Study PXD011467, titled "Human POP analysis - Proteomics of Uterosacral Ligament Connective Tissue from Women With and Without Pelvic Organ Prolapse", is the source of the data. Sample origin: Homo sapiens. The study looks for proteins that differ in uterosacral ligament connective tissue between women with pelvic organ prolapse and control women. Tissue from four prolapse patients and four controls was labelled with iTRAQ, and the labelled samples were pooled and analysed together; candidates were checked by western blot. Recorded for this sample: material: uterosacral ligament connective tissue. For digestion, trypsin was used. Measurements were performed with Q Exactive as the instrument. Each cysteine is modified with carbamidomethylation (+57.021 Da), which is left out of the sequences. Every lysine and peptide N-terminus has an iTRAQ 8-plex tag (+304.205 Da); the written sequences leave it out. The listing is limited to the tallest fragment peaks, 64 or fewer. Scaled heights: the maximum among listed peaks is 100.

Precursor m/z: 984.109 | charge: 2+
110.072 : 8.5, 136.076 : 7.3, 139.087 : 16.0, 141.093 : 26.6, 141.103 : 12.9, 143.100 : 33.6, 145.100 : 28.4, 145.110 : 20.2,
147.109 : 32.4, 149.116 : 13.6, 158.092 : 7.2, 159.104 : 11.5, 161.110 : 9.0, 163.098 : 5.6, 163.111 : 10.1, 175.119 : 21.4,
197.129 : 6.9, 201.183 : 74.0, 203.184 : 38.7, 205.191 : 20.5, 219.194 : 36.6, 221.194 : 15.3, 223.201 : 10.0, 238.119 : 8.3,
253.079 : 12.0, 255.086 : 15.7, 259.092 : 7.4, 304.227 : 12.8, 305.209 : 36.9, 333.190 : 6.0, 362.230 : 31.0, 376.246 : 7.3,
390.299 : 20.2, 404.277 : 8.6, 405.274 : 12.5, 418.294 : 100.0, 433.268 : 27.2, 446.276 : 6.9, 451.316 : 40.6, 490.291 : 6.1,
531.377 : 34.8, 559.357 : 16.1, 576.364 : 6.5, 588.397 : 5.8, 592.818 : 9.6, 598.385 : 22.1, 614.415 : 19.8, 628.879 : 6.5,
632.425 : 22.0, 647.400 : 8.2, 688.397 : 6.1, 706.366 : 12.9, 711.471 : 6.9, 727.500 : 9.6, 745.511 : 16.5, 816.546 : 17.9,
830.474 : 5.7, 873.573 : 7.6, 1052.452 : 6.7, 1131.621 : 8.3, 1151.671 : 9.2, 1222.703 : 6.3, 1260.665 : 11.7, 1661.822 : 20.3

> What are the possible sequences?
  IITLAGPTNAIFK (99%)

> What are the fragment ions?
305.209 whole tag, 390.299 a1+, 418.294 b1+, 451.316 y1+, 490.291 y6-H2O++, 531.377 b2+, 598.385 y2+, 614.415 b3-H2O+, 632.425 b3+, 711.471 y3+, 727.500 b4-H2O+, 745.511 b4+, 816.546 b5+, 873.573 b6+, 1151.671 y8+, 1222.703 y9+
Probably mixed in: GAGTDEGCLIEILASR (2+), giving 175.119 y1+, 333.190 y3+, 433.268 b2+, 559.357 y5+, 688.397 y6+, 706.366 b5+, 1052.452 b8+, 1131.621 y10+, 1260.665 y11+